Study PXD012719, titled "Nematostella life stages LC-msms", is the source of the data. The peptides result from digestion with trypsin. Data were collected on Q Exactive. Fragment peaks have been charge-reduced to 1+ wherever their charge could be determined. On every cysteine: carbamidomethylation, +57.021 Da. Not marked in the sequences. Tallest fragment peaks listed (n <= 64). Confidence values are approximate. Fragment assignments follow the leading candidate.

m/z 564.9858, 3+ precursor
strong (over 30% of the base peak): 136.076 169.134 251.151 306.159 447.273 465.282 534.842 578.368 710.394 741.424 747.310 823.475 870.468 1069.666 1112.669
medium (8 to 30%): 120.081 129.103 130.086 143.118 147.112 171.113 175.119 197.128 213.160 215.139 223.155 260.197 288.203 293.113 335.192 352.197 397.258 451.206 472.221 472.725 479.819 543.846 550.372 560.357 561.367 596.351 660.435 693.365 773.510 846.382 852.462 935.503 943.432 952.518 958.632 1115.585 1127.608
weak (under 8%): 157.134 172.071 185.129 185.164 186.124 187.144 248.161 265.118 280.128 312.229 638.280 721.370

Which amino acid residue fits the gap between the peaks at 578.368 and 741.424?
A gap of 163.056 fits tyrosine (Y), residue mass 163.063.

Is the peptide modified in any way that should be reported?
No modifications to list.

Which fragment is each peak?
147.112 is y1, 260.197 is y2, 397.258 is y3, 596.351 is y5, 710.394 is y6, 823.475 is y7, 952.518 is y8, 1115.585 is y9, 251.151 is b2, 352.197 is b3, 465.282 is b4, 578.368 is b5, 741.424 is b6, 870.468 is b7, 129.103 is y1-18, 130.086 is y1-17, 693.365 is y6-17, 935.503 is y8-17, 447.273 is b4-18, 560.357 is b5-18, 852.462 is b7-18, 223.155 is a2, 550.372 is a5, 187.144 is internal-LT-28, 197.128 is internal-LT-18, 215.139 is internal-LT, 265.118 is internal-YE-28, 293.113 is internal-YE, 451.206 is internal-NAQH, 136.076 is imm(Y)

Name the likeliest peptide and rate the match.
1) HLTIIYEINAQHLK - secure, 99%